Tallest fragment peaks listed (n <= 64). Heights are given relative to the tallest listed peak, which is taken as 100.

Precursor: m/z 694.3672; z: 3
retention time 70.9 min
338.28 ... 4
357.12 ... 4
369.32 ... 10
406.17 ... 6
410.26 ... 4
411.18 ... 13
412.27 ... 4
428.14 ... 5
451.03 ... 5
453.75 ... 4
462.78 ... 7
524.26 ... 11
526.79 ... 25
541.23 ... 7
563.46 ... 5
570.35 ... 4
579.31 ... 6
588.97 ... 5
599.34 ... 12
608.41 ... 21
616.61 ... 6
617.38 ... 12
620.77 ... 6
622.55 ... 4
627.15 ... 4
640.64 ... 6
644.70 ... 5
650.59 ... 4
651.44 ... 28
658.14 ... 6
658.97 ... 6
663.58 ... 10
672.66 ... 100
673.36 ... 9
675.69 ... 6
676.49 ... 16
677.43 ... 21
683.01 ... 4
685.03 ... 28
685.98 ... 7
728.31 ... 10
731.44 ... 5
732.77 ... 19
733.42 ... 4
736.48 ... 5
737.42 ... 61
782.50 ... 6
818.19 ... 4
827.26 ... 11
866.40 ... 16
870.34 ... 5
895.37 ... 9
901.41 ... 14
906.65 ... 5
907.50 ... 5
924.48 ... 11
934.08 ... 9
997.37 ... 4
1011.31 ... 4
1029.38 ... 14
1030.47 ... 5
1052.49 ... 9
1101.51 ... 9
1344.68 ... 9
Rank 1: ER[Label:13C(6)]PDLPPIQYEPVLC[Carbamidomethyl]SR[Label:13C(6)]
Posterior probability: 99%
Modified residues: a heavy SILAC label on R2, carbamidomethylation on C15 and a heavy SILAC label on R17; Molecular formula: C79[13C]12H145N25O28S; Intensity explained: 62%; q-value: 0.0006; Precursor neutral mass: 2080.080 Da; Residues whose order the peaks leave open: P3-L5, P12-V13, C15-R17
Annotated peaks: y3 428.14, y4 541.23, y6 737.42, y6^2 369.32, y7 866.40, y8 1029.38, y9^2 579.31, y12^2 732.77, y15^2 895.37, y16^3 651.44, b5 617.38, b7^2 406.17, b8 924.48, b8^2 462.78, b9 1052.49, b9^2 526.79, b10^2 608.41, b11 1344.68, b11^2 672.66, b14^2 827.26, y3-NH3 411.18, y4-NH3 524.26, b8-H2O^2 453.75, b10-H2O^2 or b5-H2O 599.34, y3-NH3 isotope 412.27, y8 isotope 1030.47

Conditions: Sample: Mus musculus. Sample details: strain: TtT/GF; material: cultured cells; silac mix: vehicle (light) and TGFβ (heavy); fraction: fraction 4. For digestion, trypsin was used. Spectra from LTQ Orbitrap. Fragment m/z values are accurate only to about 0.5.